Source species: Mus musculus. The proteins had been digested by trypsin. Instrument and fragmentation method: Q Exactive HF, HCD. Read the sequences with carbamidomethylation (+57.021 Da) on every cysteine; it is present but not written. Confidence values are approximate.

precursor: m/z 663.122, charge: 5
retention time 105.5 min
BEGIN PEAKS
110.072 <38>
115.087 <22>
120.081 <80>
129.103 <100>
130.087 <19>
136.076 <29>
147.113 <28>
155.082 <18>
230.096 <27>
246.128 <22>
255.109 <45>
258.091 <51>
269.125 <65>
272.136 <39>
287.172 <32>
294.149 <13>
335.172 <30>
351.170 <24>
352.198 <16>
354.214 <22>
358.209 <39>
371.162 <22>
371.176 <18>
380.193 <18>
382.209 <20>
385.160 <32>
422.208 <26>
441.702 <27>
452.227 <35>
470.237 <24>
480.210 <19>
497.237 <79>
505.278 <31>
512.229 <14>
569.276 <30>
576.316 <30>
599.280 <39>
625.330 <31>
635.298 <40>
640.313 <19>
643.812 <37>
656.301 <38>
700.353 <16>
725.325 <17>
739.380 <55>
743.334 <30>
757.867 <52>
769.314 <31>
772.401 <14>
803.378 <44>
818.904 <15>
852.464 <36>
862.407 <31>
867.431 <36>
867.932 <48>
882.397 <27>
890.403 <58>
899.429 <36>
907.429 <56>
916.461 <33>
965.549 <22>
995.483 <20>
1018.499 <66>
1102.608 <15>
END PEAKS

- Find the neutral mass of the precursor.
  3310.574 Da, calculated as (m/z − 1.00728) × 5.

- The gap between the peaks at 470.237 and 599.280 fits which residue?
  The step is 129.043; glutamate (E) has residue mass 129.043 and matches it.

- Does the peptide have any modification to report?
  Affirmative: oxidation on M28.

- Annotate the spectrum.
  147.113 y_1, 294.149 y_2, 351.170 y_3, 422.208 y_4, 569.276 y_5, 640.313 y_6, 803.378 y_7, 916.461 y_8, 899.429 y_15++, 272.136 b_2, 470.237 b_4, 599.280 b_5, 656.301 b_6, 743.334 b_7, 890.403 b_8, 1018.499 b_9, 643.812 b_12++, 700.353 b_13++, 757.867 b_14++, 129.103 y_1-H2O, 130.087 y_1-NH3, 287.172 y_3-CH4SO, 358.209 y_4-CH4SO, 505.278 y_5-CH4SO, 576.316 y_6-CH4SO, 739.380 y_7-CH4SO, 852.464 y_8-CH4SO, 965.549 y_9-CH4SO, 1102.608 y_10-CH4SO, 625.330 y_11-H2O++, 867.431 y_15-CH4SO++, 255.109 b_2-NH3, 452.227 b_4-H2O, 725.325 b_7-H2O, 635.298 b_12-NH3++, 862.407 a_8, 155.082 int PG, 230.096 int PC-CO, 258.091 int PC, 269.125 int PGN, 352.198 int THL, 371.176 int PCL, 382.209 int PGNI, 497.237 int PGNID, 512.229 int LCTH, 769.314 int PCLCTH, 110.072 immonium H, 120.081 immonium F, 136.076 immonium Y, 867.932 y_15-CH4SO++ iso1

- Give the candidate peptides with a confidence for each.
  1) DRPTEGSFKPGNIDPCLCTHLIYAFAGM[Oxidation]K, 99%